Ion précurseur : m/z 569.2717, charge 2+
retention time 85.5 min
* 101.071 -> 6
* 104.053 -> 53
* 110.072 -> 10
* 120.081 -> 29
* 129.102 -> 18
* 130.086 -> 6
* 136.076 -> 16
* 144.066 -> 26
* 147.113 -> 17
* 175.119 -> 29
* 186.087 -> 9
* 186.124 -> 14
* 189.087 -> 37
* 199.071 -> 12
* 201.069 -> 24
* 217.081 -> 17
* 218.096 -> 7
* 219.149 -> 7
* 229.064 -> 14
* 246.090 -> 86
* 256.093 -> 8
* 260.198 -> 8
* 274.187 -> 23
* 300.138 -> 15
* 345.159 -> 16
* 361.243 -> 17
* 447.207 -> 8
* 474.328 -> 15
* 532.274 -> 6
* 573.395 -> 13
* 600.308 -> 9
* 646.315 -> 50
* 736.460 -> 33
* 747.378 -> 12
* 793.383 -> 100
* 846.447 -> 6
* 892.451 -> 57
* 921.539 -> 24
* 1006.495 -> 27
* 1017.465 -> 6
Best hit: MNVFNT[Formyl]EVR
Conf.: 90%
Modifications: formylation on T6 | Error: +0.4 ppm | Share of listed intensity explained: 56% | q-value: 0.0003 | Protein match: Sarcoplasmic/endoplasmic reticulum calcium ATPase 1 (Atp2a1, Q8R429) | Protein positions: 452-460 | Protein's organism: Mus musculus | Measured neutral mass: 1136.529 Da | Residues whose order the peaks leave open: T6-E7
Fragment assignments:
175.119  y1
274.187  y2
532.274  y4
646.315  y5
793.383  y6
892.451  y7
1006.495  y8
246.090  b2
345.159  b3
229.064  b2-17
218.096  a2
104.053  imm. M
120.081  imm. F

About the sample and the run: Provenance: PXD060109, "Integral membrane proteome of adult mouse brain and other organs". The sample was obtained from Mus musculus. Conditions of this sample: genotype: wild type; material: skeletal muscle; extract: integral membrane fraction (carbonate-extracted); time: adult. The protein sample was treated with trypsin for digestion.